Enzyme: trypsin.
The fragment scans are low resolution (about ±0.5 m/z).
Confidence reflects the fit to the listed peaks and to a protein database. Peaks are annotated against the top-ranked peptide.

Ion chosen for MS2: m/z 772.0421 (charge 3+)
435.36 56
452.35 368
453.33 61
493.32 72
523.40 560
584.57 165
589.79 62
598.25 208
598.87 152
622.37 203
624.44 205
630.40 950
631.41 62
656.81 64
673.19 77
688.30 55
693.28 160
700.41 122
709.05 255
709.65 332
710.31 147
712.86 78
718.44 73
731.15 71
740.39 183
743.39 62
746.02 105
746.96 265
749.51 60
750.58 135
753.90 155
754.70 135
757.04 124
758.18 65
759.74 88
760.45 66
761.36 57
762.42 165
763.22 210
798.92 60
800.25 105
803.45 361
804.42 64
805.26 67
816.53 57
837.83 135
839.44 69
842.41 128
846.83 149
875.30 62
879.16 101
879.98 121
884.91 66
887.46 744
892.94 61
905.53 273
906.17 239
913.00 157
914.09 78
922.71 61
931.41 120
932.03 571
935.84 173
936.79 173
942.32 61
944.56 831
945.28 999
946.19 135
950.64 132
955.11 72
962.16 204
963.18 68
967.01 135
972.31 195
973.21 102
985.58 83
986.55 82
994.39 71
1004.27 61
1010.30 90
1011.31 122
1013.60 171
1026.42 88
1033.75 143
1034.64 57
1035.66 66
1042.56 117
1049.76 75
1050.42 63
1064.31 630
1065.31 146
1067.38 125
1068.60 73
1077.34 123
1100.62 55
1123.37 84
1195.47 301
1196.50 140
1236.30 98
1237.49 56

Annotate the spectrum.
452.35: y3; 523.40: y4; 622.37: y5; 709.65: y6; 950.64: y8; 718.44: y12²⁺; 753.90: y13²⁺; 892.94: y15²⁺; 1042.56: y18²⁺; 693.28: b6; 994.39: b9; 1123.37: b10; 746.96: b13²⁺; 803.45: b14²⁺; 932.03: b17²⁺; 1013.60: b18²⁺; 887.46: b16-H2O²⁺; 453.33: y3 13C

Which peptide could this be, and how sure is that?
#1 VMLDAYDADEIQQLSVAYNR, probability 99%

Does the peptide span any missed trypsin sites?
Zero missed sites.

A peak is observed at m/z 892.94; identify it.
m/z 892.94 is assigned as y15²⁺, that is, the last 15 residues (YDADEIQQLSVAYNR), charge 2+.

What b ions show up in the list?
b6, b9, b10, b13, b14, b17 and b18.